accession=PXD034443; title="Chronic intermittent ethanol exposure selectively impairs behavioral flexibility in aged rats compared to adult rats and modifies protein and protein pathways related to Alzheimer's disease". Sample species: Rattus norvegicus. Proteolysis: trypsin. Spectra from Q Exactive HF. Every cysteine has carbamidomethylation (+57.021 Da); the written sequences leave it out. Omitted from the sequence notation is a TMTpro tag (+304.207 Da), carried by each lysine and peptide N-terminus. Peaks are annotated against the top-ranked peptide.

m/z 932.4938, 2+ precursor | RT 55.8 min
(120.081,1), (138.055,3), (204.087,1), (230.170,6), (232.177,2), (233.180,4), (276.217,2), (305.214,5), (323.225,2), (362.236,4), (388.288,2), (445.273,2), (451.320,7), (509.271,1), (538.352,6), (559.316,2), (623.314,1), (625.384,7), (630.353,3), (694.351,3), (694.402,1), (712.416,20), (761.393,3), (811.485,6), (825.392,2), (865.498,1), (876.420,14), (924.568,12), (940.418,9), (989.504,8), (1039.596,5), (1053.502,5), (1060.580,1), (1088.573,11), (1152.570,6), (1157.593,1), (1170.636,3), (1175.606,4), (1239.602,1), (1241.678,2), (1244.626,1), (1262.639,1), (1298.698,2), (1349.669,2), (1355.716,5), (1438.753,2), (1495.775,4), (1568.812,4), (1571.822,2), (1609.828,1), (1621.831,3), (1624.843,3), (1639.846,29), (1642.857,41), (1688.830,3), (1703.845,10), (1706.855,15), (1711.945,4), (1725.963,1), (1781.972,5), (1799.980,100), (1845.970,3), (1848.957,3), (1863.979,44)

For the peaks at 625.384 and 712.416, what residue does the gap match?
Peak-to-peak difference 87.032; matches serine (S), residue mass 87.032.

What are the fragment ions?
| m/z | ion |
|---|---|
| 1863.979 | precursor |
| 712.416 | y4 |
| 876.420 | b7-CH4SO |
| 924.568 | y6 |
| 1088.573 | b9-CH4SO |
| 940.418 | b7 |
| 989.504 | b8-CH4SO |
| 625.384 | y3 |
| 451.320 | y1 |
| 811.485 | y5 |
| 538.352 | y2 |
| 1152.570 | b9 |
| 1053.502 | b8 |
| 1355.716 | y11 |
| 1039.596 | y7 |
| 305.214 | tag ion |
| 362.236 | b1 |
| 1175.606 | b10-CH4SO |
| 761.393 | b6-CH4SO |
| 1170.636 | y8 |
| 630.353 | b5-CH4SO |
| 694.351 | b5 |
| 825.392 | b6 |
| 1438.753 | y12-CH4SO |
| 1298.698 | y10 |
| 445.273 | b2-CH4SO |
| 1349.669 | b12-CH4SO |
| 1241.678 | y9 |
| 559.316 | b4-CH4SO |
| 1239.602 | b10 |
| 509.271 | b2 |
| 1262.639 | b11-CH4SO |
| 623.314 | b4 |
| 694.402 | y4-H2O |

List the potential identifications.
{"GM(ox)GGAMDLVSSSK": 0.99}

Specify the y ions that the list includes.
y1, y2, y3, y4, y5, y6, y7, y8, y9, y10 and y11.

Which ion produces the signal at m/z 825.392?
That's b6 at m/z 825.392, in other words the first 6 residues (GMGGAM), charge 1+.

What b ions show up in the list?
b1, b2, b4, b5, b6, b7, b8, b9 and b10.

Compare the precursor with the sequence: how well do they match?
The deviation from the calculated m/z of 932.4936 is +0.2 ppm.